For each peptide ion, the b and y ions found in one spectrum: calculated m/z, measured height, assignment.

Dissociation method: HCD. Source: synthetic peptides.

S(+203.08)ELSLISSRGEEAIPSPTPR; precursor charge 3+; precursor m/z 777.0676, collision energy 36
    175.119;6 y1
    272.172;16 y2
    327.682;5 y6^2+
    470.272;16 y4
    557.304;6 y5
    654.357;100 y6
    655.347;29 y12^2+
    698.863;5 y13^2+
    742.379;16 y14^2+
    798.921;16 y15^2+
    838.478;27 y8
    855.463;15 y16^2+
    898.979;34 y17^2+
    955.521;55 y18^2+
    967.521;14 y9
    1096.563;4 y10
    1153.585;19 y11

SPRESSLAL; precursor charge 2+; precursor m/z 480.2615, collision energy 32
    132.102;58 y1
    185.092;3 b2
    203.139;36 y2
    279.138;1 b5^2+
    322.654;2 b6^2+
    341.193;3 b3
    379.196;3 b7^2+
    470.236;3 b4
    557.268;7 b5
    644.300;57 b6
    757.384;100 b7
    828.421;66 b8

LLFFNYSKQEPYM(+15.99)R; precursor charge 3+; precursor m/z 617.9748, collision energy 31
    175.119;17 y1
    227.175;82 b2
    291.639;8 y4^2+
    322.154;3 y2
    374.244;9 b3
    484.237;6 y7^2+
    485.218;5 y3
    527.753;10 y8^2+
    582.270;62 y4
    609.285;15 y9^2+
    666.306;42 y10^2+
    711.313;22 y5
    739.840;50 y11^2+
    813.375;100 y12^2+
    839.372;26 y6
    869.917;21 y13^2+
    967.467;9 y7
    1054.499;15 y8
    1217.562;5 y9
    1331.605;4 y10

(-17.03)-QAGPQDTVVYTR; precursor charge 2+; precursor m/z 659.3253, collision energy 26
    175.119;39 y1
    276.167;35 y2
    439.230;92 y3
    465.209;24 b5
    538.298;100 y4
    539.780;54 y9^2+
    568.291;27 y10^2+
    637.367;53 y5
    681.284;33 b7
    738.414;49 y6
    853.441;80 y7

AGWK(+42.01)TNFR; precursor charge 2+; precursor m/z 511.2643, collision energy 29
    129.066;3 b2
    175.119;12 y1
    315.145;14 b3
    322.187;8 y2
    354.195;11 y5^2+
    436.230;20 y3
    447.235;55 y6^2+
    475.746;13 y7^2+
    485.251;10 b4
    537.278;100 y4
    586.298;2 b5
    707.383;83 y5
    893.463;11 y6
    950.484;2 y7

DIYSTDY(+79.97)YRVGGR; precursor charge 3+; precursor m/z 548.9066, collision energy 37
    175.119;20 y1
    229.118;22 b2
    232.140;6 y2
    272.669;4 y5^2+
    289.162;23 y3
    354.201;19 y6^2+
    388.230;22 y4
    475.716;67 y7^2+
    533.229;21 y8^2+
    544.331;2 y5
    583.753;53 y9^2+
    627.269;100 y10^2+
    707.395;4 y6
    708.801;75 y11^2+
    950.424;6 y7
    1065.451;7 y8
    1166.499;3 y9
    1253.531;5 y10

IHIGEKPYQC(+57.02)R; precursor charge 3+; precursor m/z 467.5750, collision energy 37
    175.119;28 y1
    251.150;45 b2
    335.150;6 y2
    362.166;10 y5^2+
    364.234;5 b3
    426.213;10 y6^2+
    463.208;17 y3
    519.245;8 y8^2+
    550.298;1 b5
    575.787;5 y9^2+
    626.271;28 y4
    723.324;100 y5
    851.419;7 y6
    980.462;1 y7
    1037.483;8 y8
    1150.567;1 y9

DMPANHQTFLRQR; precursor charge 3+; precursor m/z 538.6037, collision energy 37
    175.119;16 y1
    247.075;4 b2
    303.178;4 y2
    410.743;3 y6^2+
    474.772;12 y7^2+
    543.302;25 y8^2+
    572.363;1 y4
    600.323;40 y9^2+
    635.842;61 y10^2+
    684.368;100 y11^2+
    719.431;1 y5
    820.479;4 y6
    948.537;2 y7

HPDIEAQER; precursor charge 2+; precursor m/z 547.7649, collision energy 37
    175.119;36 y1
    235.119;57 b2
    304.162;5 y2
    350.146;3 b3
    432.220;6 y3
    463.230;2 b4
    479.235;17 y8^2+
    503.257;39 y4
    592.273;2 b5
    632.300;32 y5
    663.310;2 b6
    745.384;81 y6
    791.368;1 b7
    860.411;64 y7
    920.411;2 b8
    957.464;100 y8

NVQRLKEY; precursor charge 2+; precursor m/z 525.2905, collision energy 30
    182.081;18 y1
    214.119;25 b2
    311.124;10 y2
    370.232;7 b6^2+
    418.735;9 y6^2+
    434.754;100 b7^2+
    439.219;9 y3
    468.269;18 y7^2+
    498.278;12 b4
    552.303;2 y4
    611.362;19 b5
    708.404;12 y5
    739.457;65 b6
    836.462;69 y6
    868.500;11 b7
    935.531;3 y7